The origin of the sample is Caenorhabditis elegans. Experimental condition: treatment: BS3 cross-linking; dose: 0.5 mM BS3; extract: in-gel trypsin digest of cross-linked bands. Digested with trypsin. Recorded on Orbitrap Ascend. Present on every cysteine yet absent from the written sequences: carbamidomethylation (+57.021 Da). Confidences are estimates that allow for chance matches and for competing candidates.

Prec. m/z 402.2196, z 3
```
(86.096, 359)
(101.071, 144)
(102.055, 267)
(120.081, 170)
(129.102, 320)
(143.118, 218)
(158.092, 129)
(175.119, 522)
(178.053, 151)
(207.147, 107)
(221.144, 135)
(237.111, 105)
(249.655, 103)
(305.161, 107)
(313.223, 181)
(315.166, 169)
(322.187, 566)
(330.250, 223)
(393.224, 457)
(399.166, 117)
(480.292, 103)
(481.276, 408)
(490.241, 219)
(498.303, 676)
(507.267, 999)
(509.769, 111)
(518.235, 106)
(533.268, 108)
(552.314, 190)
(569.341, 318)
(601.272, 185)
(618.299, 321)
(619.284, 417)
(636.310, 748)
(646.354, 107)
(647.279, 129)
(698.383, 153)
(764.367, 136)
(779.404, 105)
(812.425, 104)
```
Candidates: {"KAIQGAENAFR": "very strong"}
Calculated mass: 1203.6360 Da; Mass error: +0.8 ppm; Explained intensity: 78%; Cleavages seen: 8 of 10; Organism: Caenorhabditis elegans
Fragment annotation: 86.096: L/I immonium, 101.071: Q immonium, 102.055: E immonium, 120.081: F immonium, 158.092: y_1-NH3, 175.119: y_1, 221.144: b_4^2+, 249.655: b_5^2+, 305.161: y_2-NH3, 313.223: b_3, 322.187: y_2, 393.224: y_3, 480.292: b_5-H2O, 481.276: b_5-NH3, 490.241: y_4-NH3, 498.303: b_5, 507.267: y_4, 552.314: b_6-NH3, 569.341: b_6, 618.299: y_5-H2O, 619.284: y_5-NH3, 636.310: y_5, 698.383: b_7, 764.367: y_7, 812.425: b_8